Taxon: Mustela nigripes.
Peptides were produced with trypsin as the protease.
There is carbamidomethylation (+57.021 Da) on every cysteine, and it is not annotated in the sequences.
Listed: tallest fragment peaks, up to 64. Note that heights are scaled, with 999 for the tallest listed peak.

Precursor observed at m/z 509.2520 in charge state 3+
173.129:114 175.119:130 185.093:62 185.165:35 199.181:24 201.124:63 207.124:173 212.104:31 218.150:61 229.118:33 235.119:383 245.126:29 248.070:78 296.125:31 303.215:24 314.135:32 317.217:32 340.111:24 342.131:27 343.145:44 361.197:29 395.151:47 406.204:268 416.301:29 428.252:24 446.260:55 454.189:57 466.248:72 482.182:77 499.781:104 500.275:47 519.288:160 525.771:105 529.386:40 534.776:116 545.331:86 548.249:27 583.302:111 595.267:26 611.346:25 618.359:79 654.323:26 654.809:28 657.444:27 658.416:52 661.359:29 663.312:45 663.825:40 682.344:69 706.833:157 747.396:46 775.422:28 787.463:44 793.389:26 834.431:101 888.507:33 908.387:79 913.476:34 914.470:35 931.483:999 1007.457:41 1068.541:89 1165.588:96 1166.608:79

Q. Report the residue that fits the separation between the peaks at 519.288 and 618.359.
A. The peaks are 99.071 apart, matching valine (V) with residue mass 99.068.

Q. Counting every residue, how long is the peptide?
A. It contains 14 residues.

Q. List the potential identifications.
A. LSCPHPSEVLGSSR
Probability: 99%
Alternatives: none

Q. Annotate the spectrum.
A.
173.129,a2
175.119,y1
185.093,PS internal
201.124,b2
207.124,PH-CO internal
229.118,EV internal
235.119,PH internal
245.126,y2-NH3
248.070,SC internal
296.125,PSE-H2O internal
314.135,PSE internal
343.145,b3-H2O
395.151,CPH internal
406.204,y4
466.248,y9²⁺
482.182,SCPH internal
519.288,y5
525.771,y10-H2O²⁺
534.776,y10²⁺
548.249,PHPSE internal
583.302,y11²⁺
595.267,b5
618.359,y6
654.809,y12-NH3²⁺
663.312,y12²⁺
706.833,y13²⁺
747.396,y7
834.431,y8
908.387,b8
913.476,y9-H2O
931.483,y9
1007.457,b9
1068.541,y10
1165.588,y11

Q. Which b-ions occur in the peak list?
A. b2, b5, b8 and b9.

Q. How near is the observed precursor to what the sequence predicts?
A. The computed m/z is 509.2524; the error is therefore -0.9 ppm.

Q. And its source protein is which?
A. Glutathione peroxidase (M3XQA0, Mustela putorius), residues 154 to 167; the same sequence is also encoded elsewhere (other genes: 1).